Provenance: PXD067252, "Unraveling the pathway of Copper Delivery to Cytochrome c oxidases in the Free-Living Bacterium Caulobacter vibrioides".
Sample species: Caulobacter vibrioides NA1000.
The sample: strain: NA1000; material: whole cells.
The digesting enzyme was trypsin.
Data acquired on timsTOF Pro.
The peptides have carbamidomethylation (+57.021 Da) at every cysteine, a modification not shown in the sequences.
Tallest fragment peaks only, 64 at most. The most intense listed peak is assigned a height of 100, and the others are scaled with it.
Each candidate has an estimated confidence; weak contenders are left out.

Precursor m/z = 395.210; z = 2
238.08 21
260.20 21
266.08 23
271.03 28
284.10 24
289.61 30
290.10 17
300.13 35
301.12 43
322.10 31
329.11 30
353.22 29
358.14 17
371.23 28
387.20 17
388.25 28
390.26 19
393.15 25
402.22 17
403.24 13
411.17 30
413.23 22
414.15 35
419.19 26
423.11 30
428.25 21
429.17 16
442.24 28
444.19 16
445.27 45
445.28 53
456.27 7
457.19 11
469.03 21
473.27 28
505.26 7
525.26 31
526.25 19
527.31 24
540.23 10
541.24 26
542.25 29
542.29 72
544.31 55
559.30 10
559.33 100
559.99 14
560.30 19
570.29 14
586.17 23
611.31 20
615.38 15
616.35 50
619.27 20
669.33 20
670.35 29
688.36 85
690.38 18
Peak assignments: 559.33 (y5) | 688.36 (y6) | 542.29 (y5-NH3) | 445.27 (y4) | 300.13 (int. NGQ) | 670.35 (y6-H2O) | 371.23 (y3-NH3) | 388.25 (y3) | 260.20 (y2) | 428.25 (y4-NH3) | 429.17 (int. ENGQ)
Putative IDs:
* TENGQLK (prob. 99%)
Cleavages seen: 5 of 6
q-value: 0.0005
From protein: M14 peptidase-family protein (CCNA_01036, A0A0H3C6B8)
Location: 820-826
Observed mass: 788.405 Da
Order taken from the database: L6-K7